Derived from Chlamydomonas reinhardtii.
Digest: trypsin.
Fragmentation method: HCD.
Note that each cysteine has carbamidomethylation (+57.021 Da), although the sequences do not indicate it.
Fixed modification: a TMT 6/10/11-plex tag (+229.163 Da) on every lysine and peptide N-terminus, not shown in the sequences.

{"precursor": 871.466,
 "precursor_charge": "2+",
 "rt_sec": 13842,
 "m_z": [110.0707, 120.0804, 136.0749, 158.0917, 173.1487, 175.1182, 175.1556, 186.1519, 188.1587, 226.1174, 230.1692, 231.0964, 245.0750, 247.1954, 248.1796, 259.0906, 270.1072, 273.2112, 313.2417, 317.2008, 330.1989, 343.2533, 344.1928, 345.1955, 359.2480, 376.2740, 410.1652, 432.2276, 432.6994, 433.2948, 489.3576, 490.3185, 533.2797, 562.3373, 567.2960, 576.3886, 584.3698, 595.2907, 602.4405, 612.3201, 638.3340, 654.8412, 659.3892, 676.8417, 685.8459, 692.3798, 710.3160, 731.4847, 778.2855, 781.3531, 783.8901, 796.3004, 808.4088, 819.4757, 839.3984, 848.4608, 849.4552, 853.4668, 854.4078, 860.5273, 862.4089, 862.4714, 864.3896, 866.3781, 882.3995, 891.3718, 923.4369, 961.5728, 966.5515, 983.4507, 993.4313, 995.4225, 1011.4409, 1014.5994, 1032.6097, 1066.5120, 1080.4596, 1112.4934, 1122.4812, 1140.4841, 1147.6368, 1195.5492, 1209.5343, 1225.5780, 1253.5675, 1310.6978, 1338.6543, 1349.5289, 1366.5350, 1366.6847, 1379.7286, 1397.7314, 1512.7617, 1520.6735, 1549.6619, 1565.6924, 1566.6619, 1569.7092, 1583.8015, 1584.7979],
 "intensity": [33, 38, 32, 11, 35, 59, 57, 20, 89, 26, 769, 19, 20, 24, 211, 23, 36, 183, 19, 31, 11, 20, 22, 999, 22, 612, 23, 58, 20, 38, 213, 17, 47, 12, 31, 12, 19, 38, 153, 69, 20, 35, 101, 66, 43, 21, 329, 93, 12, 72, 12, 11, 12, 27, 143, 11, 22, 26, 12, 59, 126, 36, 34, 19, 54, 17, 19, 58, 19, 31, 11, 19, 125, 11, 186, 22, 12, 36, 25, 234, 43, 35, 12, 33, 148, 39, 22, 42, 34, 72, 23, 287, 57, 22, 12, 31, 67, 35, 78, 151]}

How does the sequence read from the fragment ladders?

A precursor at m/z 871.466 with charge 2+ means a neutral mass of 1740.917 Da.

y series | from C-terminus | start H2O + H+ (19.018):
y1 376.2740: +357.2562 = K(+229.16)
y2 489.3576: +113.0836 = L/I
y3 602.4405: +113.0829 = L/I
y4 731.4847: +129.0442 = E
y5 860.5273: +129.0426 = E
y6 961.5728: +101.0455 = T
y7 1032.6097: +71.0369 = A
y8 1147.6368: +115.0271 = D
y9 1310.6978: +163.0610 = Y
y10 1397.7314: +87.0336 = S
Going from the last y ion to the whole peptide (MH+): 344.19 = perhaps D, after taking off the terminal +229.16

b-ion series, N-terminus onward, starting at 1.007 (a proton):
b1 345.1955: +344.1882 = perhaps D, after taking off the terminal +229.16
b2 432.2276: +87.0321 = S
b3 595.2907: +163.0631 = Y
b4 710.3160: +115.0253 = D
b5 781.3531: +71.0371 = A
b6 882.3995: +101.0464 = T
b7 1011.4409: +129.0414 = E
b8 1140.4841: +129.0432 = E
b9 1253.5675: +113.0834 = L/I
From the final b ion to the whole peptide (MH+ minus water): 470.35 = a gap that may be K(+229.16) + L/I (this step gives no order)

From these steps alone: <344.1882>SYDATEELLK. Each L may be isoleucine.

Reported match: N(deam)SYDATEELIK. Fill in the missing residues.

344.1882: (tmt)-N(deam), 344.190 by calculation
The whole peptide comes to 1740.919 Da, against 1740.917 measured.

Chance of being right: 99%
Fragment assignments: 136.0749 [imm(Y)]; 230.1692 [intact tag]; 231.0964 [internal TE]; 259.0906 [internal EE]; 317.2008 [a1]; 345.1955 [b1]; 359.2480 [y1-17]; 376.2740 [y1]; 432.2276 [b2]; 489.3576 [y2]; 567.2960 [a3]; 595.2907 [b3]; 602.4405 [y3]; 710.3160 [b4]; 731.4847 [y4]; 781.3531 [b5]; 854.4078 [a6]; 860.5273 [y5]; 864.3896 [b6-18]; 882.3995 [b6]; 961.5728 [y6]; 983.4507 [a7]; 993.4313 [b7-18]; 1011.4409 [b7]; 1014.5994 [y7-18]; 1032.6097 [y7]; 1112.4934 [a8]; 1122.4812 [b8-18]; 1140.4841 [b8]; 1147.6368 [y8]; 1225.5780 [a9]; 1253.5675 [b9]; 1310.6978 [y9]; 1379.7286 [y10-18]; 1397.7314 [y10]